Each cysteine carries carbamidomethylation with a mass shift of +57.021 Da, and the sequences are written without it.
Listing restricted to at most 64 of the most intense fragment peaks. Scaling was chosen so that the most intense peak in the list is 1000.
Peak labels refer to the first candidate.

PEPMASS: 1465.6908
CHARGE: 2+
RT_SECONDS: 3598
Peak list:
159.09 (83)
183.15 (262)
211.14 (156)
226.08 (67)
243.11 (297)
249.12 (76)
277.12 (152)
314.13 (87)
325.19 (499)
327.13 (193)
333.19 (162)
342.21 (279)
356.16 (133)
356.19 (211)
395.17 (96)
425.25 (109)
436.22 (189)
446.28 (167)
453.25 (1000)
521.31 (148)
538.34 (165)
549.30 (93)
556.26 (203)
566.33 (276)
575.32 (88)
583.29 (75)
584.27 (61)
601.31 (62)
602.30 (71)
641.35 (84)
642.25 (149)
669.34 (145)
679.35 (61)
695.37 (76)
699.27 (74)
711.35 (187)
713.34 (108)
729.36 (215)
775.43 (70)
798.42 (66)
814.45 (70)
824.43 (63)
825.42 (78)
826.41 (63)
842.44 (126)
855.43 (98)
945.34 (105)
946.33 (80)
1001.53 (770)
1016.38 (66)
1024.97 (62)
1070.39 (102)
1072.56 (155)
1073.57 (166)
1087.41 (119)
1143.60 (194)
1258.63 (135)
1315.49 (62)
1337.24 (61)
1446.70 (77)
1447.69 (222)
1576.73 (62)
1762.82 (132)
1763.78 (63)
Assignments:
  333.19 y2 +WK
  446.28 y3 +I
  575.32 y4 +E
  775.43 y6 +SL
  1001.53 y8 +PE
  1072.56 y9 +A
  1143.60 y10 +A
  1258.63 y11 +D
  1446.70 y13 +GM
  277.12 b2 +EF
  729.36 b6
  842.44 b7 +I
  356.16 b3-H2O
  583.29 b5-H2O
  584.27 b5-NH3
  711.35 b6-H2O
  824.43 b7-H2O
  249.12 a2
  814.45 a7
  314.13 int PES
  325.19 int PIN
  327.13 int PND
  356.19 int INQ
  453.25 int PINQ
  556.26 int PESLE
  566.33 int PINQI
  642.25 int PNDWE
  669.34 int PESLEI
  699.27 int PNDWEG
  159.09 immonium W
  1073.57 y9 iso1
  1447.69 y13 iso1
Proposed peptide: EFPINQIPNDWEGMDAAPESLEIWK picked at isotope +1
Estimated confidence: moderate, 75%
Competing matches: EFPINQIPDDWEGMDAAPESLEIWK (very low, 15%)
The fragments do not clearly separate these candidates.

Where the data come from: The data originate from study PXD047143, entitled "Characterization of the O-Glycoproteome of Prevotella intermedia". Source species: Prevotella intermedia ATCC 25611 = DSM 20706. The sample: strain: ATCC 25611. Digestion enzyme: trypsin. For these measurements the instrument was Orbitrap Fusion Lumos.